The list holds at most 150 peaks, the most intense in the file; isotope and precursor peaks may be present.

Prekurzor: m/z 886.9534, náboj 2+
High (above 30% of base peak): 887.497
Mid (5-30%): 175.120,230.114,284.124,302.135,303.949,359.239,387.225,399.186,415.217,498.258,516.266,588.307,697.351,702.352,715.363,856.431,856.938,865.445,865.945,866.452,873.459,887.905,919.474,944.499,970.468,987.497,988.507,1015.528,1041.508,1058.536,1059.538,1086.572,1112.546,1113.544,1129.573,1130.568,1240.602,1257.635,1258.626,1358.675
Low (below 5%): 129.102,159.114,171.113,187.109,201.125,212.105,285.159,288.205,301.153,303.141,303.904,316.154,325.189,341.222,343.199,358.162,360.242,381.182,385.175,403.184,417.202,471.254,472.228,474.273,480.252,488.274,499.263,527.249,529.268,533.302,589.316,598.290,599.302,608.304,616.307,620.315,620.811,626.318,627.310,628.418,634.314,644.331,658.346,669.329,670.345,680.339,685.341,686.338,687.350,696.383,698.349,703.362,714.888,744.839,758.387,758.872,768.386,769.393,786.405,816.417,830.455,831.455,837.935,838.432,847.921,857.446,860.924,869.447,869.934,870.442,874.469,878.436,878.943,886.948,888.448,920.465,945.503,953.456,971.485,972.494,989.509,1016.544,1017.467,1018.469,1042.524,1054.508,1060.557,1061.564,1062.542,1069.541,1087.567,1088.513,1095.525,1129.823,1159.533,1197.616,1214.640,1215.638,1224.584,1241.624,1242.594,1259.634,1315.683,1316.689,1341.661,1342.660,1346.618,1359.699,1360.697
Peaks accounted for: 159.114 (a2) | 175.120 (y1) | 187.109 (b2) | 212.105 (internal TQ-H2O) | 230.114 (internal TQ) | 284.124 (b3-H2O) | 288.205 (y2) | 301.153 (internal TQA) | 302.135 (b3) | 303.141 (b3 13C) | 316.154 (internal SDL) | 325.189 (internal LTQ-H2O) | 343.199 (internal LTQ) | 359.239 (y3) | 360.242 (y3 13C) | 387.225 (a4) | 415.217 (b4) | 417.202 (internal SDLT) | 474.273 (y4) | 488.274 (a5) | 498.258 (b5-H2O) | 499.263 (b5-H2O 13C) | 516.266 (b5) | 588.307 (y5) | 620.315 (y11-H2O(2+)) | 620.811 (y11-H2O(2+) 13C) | 626.318 (b6-H2O) | 627.310 (b6-NH3) | 644.331 (b6) | 685.341 (y6-NH3) | 686.338 (y6-NH3 13C) | 697.351 (b7-H2O) | 698.349 (b7-H2O 13C) | 702.352 (y6) | 715.363 (b7) | 768.386 (b8-H2O) | 769.393 (b8-H2O 13C) | 786.405 (b8) | 856.431 (y7-NH3) | 873.459 (y7) | 874.469 (y7 13C) | 878.436 (precursor-NH3(2+)) | 878.943 (precursor-NH3(2+) 13C) | 886.948 (precursor(2+)) | 970.468 (y8-NH3) | 987.497 (y8) | 988.507 (y8 13C) | 989.509 (y8 13C2) | 1041.508 (y9-NH3) | 1054.508 (b10-NH3) | 1058.536 (y9) | 1059.538 (y9 13C) | 1112.546 (y10-NH3) | 1113.544 (y10-NH3 13C) | 1129.573 (y10) | 1130.568 (y10 13C) | 1240.602 (y11-NH3) | 1257.635 (y11) | 1341.661 (y12-NH3) | 1342.660 (y12-NH3 13C) | 1358.675 (y12)
Likeliest peptide: VSDLTQAANK[Carbamyl]NNDALR 0.90
Theoretical neutral mass: 1771.8813 Da
Matched intensity: 48%
Taxon: Mus musculus
Measured neutral mass: 1771.892 Da
Order taken from the database: V1-S2

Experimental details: This one is from Mus musculus. Sample conditions: genotype: wild type; health: healthy. Cleaved with trypsin. These are HCD spectra acquired on Q Exactive HF-X.